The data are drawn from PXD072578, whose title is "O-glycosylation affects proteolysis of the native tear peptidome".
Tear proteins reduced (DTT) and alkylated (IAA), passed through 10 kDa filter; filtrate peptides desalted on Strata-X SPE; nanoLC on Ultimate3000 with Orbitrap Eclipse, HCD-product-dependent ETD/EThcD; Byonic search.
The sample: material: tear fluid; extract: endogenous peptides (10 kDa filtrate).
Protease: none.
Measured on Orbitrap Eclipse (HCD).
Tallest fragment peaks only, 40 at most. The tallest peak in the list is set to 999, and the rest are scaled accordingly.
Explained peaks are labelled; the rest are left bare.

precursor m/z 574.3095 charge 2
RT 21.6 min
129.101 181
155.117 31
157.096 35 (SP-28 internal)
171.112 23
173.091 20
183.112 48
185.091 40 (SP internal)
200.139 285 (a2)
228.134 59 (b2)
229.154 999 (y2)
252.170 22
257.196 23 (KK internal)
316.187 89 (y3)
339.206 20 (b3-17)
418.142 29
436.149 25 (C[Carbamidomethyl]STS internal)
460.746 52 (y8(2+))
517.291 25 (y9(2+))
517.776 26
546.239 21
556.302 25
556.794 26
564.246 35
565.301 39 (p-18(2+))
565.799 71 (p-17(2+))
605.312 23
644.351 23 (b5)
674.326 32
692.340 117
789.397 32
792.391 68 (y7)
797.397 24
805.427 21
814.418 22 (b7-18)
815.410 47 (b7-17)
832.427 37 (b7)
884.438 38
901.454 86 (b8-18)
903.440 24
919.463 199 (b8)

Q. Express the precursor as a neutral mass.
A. 1146.604 Da, where the mass equals 2 times (m/z − 1.00728).

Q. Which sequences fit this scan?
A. NLKKC[Carbamidomethyl]STSPL
Conf.: near certain, 99%

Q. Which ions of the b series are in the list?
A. b2, b5, b7 and b8.

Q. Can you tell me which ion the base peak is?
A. The m/z 229.154 peak is y2, meaning the last 2 residues (PL), charge 1+.

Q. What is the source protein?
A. Lactotransferrin (LTF, P02788), residues 692 to 701.

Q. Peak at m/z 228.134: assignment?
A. That's b2 at m/z 228.134, in other words the first 2 residues (NL), charge 1+.